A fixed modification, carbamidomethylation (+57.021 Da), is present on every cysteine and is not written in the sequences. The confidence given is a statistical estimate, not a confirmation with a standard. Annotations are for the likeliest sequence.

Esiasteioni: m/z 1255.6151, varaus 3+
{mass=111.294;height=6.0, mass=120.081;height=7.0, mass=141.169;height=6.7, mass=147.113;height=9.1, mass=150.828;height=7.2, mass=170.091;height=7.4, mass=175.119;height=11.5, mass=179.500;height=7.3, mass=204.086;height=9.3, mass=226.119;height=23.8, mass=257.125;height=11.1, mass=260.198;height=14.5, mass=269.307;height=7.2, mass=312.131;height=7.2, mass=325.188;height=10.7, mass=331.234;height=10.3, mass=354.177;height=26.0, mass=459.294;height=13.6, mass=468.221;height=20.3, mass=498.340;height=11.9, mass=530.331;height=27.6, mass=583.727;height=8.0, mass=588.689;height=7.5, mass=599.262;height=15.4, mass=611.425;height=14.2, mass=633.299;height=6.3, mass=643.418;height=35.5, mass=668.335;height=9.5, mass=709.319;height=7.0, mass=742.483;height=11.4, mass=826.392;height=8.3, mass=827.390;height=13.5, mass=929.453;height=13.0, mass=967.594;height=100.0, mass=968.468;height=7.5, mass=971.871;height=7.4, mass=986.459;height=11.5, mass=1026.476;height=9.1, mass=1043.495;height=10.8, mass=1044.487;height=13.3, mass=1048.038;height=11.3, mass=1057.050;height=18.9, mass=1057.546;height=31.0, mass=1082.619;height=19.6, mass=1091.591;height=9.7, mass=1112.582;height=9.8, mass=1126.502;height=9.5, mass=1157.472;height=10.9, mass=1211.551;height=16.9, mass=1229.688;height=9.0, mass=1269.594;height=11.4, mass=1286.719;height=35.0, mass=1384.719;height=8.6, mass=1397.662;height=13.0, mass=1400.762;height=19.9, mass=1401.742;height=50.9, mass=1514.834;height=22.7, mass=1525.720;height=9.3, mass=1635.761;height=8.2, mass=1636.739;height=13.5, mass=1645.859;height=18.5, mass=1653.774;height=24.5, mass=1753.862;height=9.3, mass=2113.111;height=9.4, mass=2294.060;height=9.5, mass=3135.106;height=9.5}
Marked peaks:
| m/z | ion |
|---|---|
| 147.113 | y1 |
| 260.198 | y2 |
| 331.234 | y3 |
| 459.294 | y4 |
| 530.331 | y5 |
| 643.418 | y6 |
| 742.483 | y7 |
| 967.594 | y9 |
| 1082.619 | y10 |
| 1229.688 | y11 |
| 1286.719 | y12 |
| 1401.742 | y13 |
| 1514.834 | y14 |
| 1645.859 | y15 |
| 2113.111 | y19 |
| 1057.050 | y19^2 |
| 668.335 | b7 |
| 929.453 | b10 |
| 986.459 | b11 |
| 1043.495 | b12 |
| 1384.719 | y13-17 |
| 1048.038 | y19-18^2 |
| 1753.862 | y33-17^2 |
| 968.468 | b11-18 |
| 1026.476 | b12-17 |
| 1635.761 | b17-17 |
| 226.119 | PQ internal |
| 257.125 | QQ internal |
| 325.188 | PQV internal |
| 354.177 | PQQ internal |
| 468.221 | PQQN internal |
| 599.262 | PQQNM internal |
| 120.081 | F immonium |
| 1057.546 | y19^2 13C |
Peptide matches:
  LAGSNPQGGFGGPQQQQPQQNMLN[+0.9840]GFDPQVLAQALK (prob. 0.95)
Molecular formula: C163H254N48O53S | Theoretical neutral mass: 3763.8377 Da | Intensity explained: 66% | Residues whose order the peaks leave open: L1-Q7, G8-F10, P13-Q17, P18-N21, P28-Q29

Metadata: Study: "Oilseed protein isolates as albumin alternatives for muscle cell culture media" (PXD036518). Sample details: organism: Brassica napus; material: rapeseed protein isolate; extract: alkaline extraction, acid precipitation, soluble at pH 7.2, ultrafiltration 3 kDa. Cleaved with trypsin. Spectra were recorded on Orbitrap Exploris 480 using HCD fragmentation.